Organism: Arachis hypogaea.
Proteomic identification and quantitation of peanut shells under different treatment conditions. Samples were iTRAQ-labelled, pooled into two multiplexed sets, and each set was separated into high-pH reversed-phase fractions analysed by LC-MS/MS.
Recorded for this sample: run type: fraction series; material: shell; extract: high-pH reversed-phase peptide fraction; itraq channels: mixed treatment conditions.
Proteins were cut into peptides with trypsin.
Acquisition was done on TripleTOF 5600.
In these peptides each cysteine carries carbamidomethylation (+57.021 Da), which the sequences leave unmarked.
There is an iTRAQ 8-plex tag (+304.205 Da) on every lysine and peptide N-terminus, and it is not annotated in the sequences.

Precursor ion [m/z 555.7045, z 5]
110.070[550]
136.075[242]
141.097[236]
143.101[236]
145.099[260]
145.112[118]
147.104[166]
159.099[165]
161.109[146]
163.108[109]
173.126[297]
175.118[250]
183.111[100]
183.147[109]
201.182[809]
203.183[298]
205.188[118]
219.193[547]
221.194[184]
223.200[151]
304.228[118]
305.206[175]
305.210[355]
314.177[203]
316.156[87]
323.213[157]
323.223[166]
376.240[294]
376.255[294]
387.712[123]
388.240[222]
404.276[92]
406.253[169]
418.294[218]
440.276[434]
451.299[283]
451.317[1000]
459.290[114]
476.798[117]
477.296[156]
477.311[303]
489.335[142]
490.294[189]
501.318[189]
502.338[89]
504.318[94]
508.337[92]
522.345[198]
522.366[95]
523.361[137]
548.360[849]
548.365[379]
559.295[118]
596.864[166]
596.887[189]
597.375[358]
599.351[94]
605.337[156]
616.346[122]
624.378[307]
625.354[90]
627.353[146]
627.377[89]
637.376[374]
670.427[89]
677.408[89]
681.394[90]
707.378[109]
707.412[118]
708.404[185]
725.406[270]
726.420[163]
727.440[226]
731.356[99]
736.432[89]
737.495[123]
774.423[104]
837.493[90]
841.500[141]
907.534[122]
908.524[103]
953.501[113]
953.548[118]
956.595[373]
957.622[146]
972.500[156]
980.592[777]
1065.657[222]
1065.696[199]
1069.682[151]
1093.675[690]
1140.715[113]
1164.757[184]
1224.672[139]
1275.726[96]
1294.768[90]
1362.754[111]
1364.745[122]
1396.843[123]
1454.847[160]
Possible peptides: {"ANHFPTPLEVSNKDDVAVGR": 0.90}
Order not fixed by the main ion series: P5-V10, S11-K13, V16-G19
Matched peaks: 175.118 [y1]; 501.318 [y5]; 616.346 [y6]; 731.356 [y7]; 1364.745 [y10]; 376.255 [b1]; 490.294 [b2]; 627.353 [b3]; 314.177 [b3^2]; 774.423 [b4]; 387.712 [b4^2]; 599.351 [a3]; 110.070 [immonium H]